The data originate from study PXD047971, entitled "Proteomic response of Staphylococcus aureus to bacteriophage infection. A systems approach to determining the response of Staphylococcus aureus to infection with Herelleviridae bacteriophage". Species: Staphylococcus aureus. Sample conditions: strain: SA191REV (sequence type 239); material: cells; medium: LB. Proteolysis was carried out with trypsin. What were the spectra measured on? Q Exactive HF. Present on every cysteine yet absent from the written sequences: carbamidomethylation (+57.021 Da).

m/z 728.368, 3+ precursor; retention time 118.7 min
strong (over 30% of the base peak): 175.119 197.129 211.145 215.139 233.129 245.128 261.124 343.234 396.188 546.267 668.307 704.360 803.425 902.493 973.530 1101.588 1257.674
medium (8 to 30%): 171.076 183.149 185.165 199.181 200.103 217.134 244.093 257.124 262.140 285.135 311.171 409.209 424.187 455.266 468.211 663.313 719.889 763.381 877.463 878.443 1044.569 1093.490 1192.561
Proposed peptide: PYYPFPLIVDDAFVHFDK
Certainty: almost certain
Modified residues: none | Explained intensity: 37% | Backbone bonds with an ion: 9 of 17
Explained peaks: 262.140 [y2] | 409.209 [y3] | 546.267 [y4] | 1093.490 [y9] | 1192.561 [y10] | 261.124 [b2] | 424.187 [b3] | 668.307 [b5] | 878.443 [b7] | 973.530 [b8-H2O] | 233.129 [a2] | 396.188 [a3] | 455.266 [int PFPL]